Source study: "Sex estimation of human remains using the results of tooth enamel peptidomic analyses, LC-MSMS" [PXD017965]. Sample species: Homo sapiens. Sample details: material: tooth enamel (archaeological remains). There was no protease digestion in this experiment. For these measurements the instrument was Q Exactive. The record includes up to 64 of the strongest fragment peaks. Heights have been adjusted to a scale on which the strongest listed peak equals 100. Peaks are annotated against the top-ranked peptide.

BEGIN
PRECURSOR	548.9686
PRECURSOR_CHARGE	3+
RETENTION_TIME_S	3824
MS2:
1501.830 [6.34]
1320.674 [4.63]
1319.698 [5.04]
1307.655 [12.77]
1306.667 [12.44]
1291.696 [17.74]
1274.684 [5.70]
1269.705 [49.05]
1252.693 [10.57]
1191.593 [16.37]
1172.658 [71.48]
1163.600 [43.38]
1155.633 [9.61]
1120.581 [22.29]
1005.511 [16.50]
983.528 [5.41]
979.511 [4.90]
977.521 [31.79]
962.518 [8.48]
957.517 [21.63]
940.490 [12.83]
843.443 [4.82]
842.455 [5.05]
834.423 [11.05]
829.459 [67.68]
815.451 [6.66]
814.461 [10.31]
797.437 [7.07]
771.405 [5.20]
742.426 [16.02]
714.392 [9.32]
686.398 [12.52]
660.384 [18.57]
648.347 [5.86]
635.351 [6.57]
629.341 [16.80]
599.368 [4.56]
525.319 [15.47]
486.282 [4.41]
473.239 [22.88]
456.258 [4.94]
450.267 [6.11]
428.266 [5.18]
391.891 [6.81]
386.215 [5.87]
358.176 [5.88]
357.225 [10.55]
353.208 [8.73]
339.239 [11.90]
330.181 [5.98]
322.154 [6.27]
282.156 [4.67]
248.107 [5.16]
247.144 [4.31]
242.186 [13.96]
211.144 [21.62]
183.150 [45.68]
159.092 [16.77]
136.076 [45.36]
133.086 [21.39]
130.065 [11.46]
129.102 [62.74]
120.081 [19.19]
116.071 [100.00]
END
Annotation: y1 116.07, b9 1172.66, y7 829.46, b10 1269.71, a2 183.15, Imm-Y 136.08, y4 473.24, y9 1120.58, y8 957.52, b2 211.14, y5 629.34, Imm-W 159.09, y6 742.43, b4 525.32, internal LK 242.19, y8-NH3 940.49, y10 1306.67, b3 339.24, b10-NH3 1252.69, internal SIR 357.23, b9-NH3 1155.63, y3-H2O 358.18, internal LKW 428.27
Proposed peptide: PLKWYQSIRPPYP
Certainty: 99%
PTMs: none; Molecular formula: C81H117N19O18; Precursor mass error: +1.0 ppm; Cleavages seen: 10 of 12; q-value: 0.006; Species: Homo sapiens; Neutral mass: 1643.884 Da